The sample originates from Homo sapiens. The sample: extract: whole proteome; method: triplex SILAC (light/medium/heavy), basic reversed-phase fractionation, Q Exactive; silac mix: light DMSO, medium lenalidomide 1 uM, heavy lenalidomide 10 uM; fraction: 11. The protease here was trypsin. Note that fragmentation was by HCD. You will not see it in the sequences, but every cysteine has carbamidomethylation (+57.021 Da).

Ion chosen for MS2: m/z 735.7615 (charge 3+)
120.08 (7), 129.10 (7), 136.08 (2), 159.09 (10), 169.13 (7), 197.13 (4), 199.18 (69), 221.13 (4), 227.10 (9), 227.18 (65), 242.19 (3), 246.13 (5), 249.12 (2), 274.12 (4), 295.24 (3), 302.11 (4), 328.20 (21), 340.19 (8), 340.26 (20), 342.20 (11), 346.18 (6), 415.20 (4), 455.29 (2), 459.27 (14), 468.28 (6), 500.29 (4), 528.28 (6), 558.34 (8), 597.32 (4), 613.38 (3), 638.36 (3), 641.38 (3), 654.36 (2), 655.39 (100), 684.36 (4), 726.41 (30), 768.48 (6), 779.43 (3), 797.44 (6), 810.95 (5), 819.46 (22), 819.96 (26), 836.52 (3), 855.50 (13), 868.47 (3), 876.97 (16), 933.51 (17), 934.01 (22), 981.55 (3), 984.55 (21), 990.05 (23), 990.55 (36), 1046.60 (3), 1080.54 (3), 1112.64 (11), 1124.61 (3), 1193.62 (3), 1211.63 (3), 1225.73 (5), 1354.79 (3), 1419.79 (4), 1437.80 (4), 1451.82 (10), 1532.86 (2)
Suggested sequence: LLLIDWPELKESIPVINGR (prob. 99%)
Elemental formula: C103H169N25O28 | Theoretical neutral mass: 2204.2569 Da | Error: +2.6 ppm | Explained intensity: 90% | Bonds covered: 15 of 18 | Species: Homo sapiens
Labelled peaks: {"346.18": "y3", "459.27": "y4", "558.34": "y5", "655.39": "y6", "328.20": "y6^2+", "768.48": "y7", "855.50": "y8", "984.55": "y9", "1112.64": "y10", "1225.73": "y11", "1451.82": "y13", "726.41": "y13^2+", "819.46": "y14^2+", "876.97": "y15^2+", "933.51": "y16^2+", "990.05": "y17^2+", "1046.60": "y18^2+", "227.18": "b2", "340.26": "b3", "1437.80": "b12", "638.36": "y6-NH3", "810.95": "y14-NH3^2+", "1419.79": "b12-H2O", "1532.86": "b13-H2O", "199.18": "a2", "169.13": "int PV-CO", "197.13": "int PV", "227.10": "int PE", "242.19": "int LK", "274.12": "int DW-CO", "302.11": "int DW", "340.19": "int PEL", "342.20": "int LID", "415.20": "int IDW", "455.29": "int LLID", "468.28": "int PELK", "528.28": "int LIDW", "597.32": "int PELKE", "684.36": "int PELKES", "159.09": "Imm-W", "819.96": "y14^2+ M+1", "934.01": "y16^2+ M+1", "990.55": "y17^2+ M+1"}